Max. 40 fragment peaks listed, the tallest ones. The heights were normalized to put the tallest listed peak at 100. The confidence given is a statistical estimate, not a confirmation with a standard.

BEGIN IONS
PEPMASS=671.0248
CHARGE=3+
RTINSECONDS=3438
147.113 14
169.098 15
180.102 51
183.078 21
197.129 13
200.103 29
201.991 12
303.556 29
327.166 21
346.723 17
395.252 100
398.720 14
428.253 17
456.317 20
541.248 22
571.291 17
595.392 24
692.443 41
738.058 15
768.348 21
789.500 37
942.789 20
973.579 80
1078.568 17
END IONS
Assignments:
169.098  int PA
183.078  b2-NH3
200.103  b2
327.166  int PSAA
346.723  y6^2
395.252  y7^2
595.392  y5
692.443  y6
789.500  y7
973.579  y9
Putative peptide: AQPSAASEGPAAPSPPPPLLR (fairly confident, 90%)
PTMs: none
Monoisotopic mass: 2010.0534 Da
Precursor mass error: -0.4 ppm
Explained intensity: 58%
Protein: Synaptic vesicle membrane protein VAT-1 homolog (VAT1, F1MUP9)
Residues: 38-58
Measured neutral mass: 2010.053 Da
Cleavage: one end was not made by the enzyme
Order not shown by the fragments: A1-Q2, P3-A12, P13-S14, P17-R21

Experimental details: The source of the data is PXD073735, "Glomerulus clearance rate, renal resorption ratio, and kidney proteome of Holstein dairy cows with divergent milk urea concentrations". The sample under study is from Bos taurus. Sample details: strain: German Holstein; material: kidney cortex and medulla; medium: total mixed ration, 15% crude protein. Proteolysis: trypsin. Instrument for these spectra: Q Exactive HF.